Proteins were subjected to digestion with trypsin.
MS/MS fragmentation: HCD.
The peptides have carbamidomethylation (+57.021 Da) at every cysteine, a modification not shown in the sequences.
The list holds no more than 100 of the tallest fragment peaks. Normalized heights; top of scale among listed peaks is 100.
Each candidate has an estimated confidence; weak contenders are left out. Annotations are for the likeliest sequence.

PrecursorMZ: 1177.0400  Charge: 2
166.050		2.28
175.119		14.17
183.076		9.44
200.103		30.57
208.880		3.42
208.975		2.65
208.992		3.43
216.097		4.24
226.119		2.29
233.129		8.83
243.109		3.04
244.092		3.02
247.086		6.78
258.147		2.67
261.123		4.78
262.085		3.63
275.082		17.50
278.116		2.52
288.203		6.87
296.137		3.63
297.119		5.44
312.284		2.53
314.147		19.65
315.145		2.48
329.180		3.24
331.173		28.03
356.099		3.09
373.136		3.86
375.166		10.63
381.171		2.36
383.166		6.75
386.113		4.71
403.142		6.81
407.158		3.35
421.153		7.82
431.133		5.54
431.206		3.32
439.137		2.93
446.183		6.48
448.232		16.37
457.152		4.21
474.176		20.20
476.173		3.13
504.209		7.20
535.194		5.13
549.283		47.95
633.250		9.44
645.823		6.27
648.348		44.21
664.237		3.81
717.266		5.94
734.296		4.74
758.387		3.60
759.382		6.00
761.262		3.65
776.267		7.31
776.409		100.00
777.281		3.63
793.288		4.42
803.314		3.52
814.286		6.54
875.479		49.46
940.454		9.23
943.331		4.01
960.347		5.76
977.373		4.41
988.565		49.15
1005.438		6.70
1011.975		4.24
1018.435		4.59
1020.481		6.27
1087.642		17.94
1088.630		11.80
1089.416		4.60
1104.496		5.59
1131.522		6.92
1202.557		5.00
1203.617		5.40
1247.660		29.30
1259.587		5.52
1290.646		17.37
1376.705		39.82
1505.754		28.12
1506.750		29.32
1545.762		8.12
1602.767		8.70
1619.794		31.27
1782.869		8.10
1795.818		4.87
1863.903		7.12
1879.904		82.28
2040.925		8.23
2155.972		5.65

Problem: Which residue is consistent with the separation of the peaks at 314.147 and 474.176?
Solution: Taking the difference yields 160.029, in agreement with cysteine (C) with carbamidomethylation, residue mass 160.031.

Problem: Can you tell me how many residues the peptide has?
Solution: 19 residues long.

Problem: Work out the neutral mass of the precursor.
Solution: Neutral mass: 2352.065 Da; formula: (m/z − 1.00728) × 2.

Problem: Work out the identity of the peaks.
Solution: 175.12 y1; 288.20 y2; 448.23 y3; 549.28 y4; 648.35 y5; 776.41 y6; 875.48 y7; 988.57 y8; 1087.64 y9; 1247.66 y10; 1376.71 y11; 1505.75 y12; 1619.79 y13; 1782.87 y14; 1879.90 y15; 940.45 y15 2+; 1020.48 y16 2+; 200.10 b2; 314.15 b3; 474.18 b4; 734.30 b6; 977.37 b8; 431.21 y3-NH3; 759.38 y6-NH3; 1602.77 y13-NH3; 183.08 b2-NH3; 296.14 b3-H2O; 297.12 b3-NH3; 457.15 b4-NH3; 717.27 b6-NH3; 960.35 b8-NH3; 446.18 a4; 216.10 internal NE-CO; 233.13 internal PY-CO; 243.11 internal QN; 244.09 internal NE; 247.09 internal NC-CO; 261.12 internal PY; 262.09 internal TC; 275.08 internal NC; 278.12 internal YN; 329.18 internal QVT; 373.14 internal NEE; 375.17 internal PYN; 403.14 internal QNC; 407.16 internal YNE; 421.15 internal CPY; 504.21 internal PYNE; 633.25 internal PYNEE; 793.29 internal PYNEEC; 1506.75 y12 M+1

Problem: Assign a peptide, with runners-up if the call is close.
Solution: AQNCPYNEECVLVQVTCIR (99%)

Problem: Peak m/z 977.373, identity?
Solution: The identity of the m/z 977.373 peak is b8: the first 8 residues (AQNCPYNE), charge 1+.